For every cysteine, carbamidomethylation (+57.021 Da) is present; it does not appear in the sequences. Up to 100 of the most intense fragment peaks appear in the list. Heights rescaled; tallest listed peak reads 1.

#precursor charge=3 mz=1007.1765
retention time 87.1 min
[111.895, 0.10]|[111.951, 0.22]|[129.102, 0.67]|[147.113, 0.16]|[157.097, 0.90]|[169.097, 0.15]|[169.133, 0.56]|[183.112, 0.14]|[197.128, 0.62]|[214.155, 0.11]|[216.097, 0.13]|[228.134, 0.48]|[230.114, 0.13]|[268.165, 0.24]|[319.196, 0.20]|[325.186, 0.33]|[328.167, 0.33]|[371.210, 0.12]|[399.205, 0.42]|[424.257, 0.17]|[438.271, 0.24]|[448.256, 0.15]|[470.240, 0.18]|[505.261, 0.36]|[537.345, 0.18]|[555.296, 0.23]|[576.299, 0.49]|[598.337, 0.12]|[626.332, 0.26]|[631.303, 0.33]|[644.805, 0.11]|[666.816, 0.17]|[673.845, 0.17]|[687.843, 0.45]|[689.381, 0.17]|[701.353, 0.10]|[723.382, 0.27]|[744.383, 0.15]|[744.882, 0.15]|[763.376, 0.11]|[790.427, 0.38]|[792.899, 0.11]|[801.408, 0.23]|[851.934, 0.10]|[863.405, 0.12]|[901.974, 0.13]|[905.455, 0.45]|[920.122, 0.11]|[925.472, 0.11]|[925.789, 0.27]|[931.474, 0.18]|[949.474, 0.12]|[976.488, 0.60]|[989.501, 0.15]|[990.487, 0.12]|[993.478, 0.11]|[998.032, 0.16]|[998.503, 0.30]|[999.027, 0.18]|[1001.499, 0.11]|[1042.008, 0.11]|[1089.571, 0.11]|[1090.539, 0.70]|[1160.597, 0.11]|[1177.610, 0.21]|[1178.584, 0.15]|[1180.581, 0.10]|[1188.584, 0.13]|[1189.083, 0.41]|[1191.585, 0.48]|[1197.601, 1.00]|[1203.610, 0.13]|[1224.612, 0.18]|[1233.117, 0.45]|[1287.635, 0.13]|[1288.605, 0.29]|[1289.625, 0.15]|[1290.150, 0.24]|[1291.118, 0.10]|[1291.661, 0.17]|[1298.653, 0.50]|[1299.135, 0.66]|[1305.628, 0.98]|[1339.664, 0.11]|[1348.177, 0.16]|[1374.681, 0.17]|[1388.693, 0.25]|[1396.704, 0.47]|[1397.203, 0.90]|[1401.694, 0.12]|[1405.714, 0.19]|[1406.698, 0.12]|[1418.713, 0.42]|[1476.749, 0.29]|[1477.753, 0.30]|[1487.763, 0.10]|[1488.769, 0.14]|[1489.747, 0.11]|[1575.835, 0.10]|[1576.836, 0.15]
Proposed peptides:
#1 GVAPVMAPLTHDGAGNLLNTNADTIAGETAK 0.98
Elemental formula: C128H211N37O45S; Monoisotopic mass: 3018.5080 Da; Matched intensity: 66%; Backbone bonds with an ion: 23 of 30; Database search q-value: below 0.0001; Protein: Acetylglutamate kinase (argB, A0A415NFL9); Observed mass: 3018.508 Da; Residues the ladder does not order: G1-V2, L9-T10, H11-A14, N16-L17, G27-E28
Explained peaks: a2 (129.102), y1 (147.113), b2 (157.097), internal AP (169.097), internal PV-CO (169.133), internal PV (197.128), internal NT (216.097), b3 (228.134), internal VAP (268.165), y3 (319.196), b4 (325.186), internal PVM (328.167), internal APVM (399.205), b5 (424.257), y5 (505.261), b6 (555.296), y6 (576.299), a7 (598.337), b7 (626.332), y13-NH3++ (644.805), b15++ (687.843), y7 (689.381), y14-NH3++ (701.353), b8 (723.382), y8 (790.427), b17-NH3++ (792.899), b17++ (801.408), y17++ (851.934), y9 (905.455), y28+++ (931.474), y10 (976.488), p-NH3+++ (1001.499), y21++ (1042.008), y11 (1090.539), y24-H2O++ (1188.584), y24-NH3++ (1189.083), y12 (1191.585), y24++ (1197.601), y25-NH3++ (1224.612), y25++ (1233.117), y13-NH3 (1288.605), y26-H2O++ (1289.625), y13 (1305.628), y27-NH3++ (1339.664), y27++ (1348.177), b15 (1374.681), y28++ (1396.704), y28++ iso1 (1397.203), b29++ (1401.694), y14 (1418.713)

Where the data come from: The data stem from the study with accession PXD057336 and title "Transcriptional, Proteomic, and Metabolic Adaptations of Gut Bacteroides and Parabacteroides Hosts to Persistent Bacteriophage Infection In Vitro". The sample was digested using trypsin. Fragmentation by HCD; spectra measured on Orbitrap Exploris 480.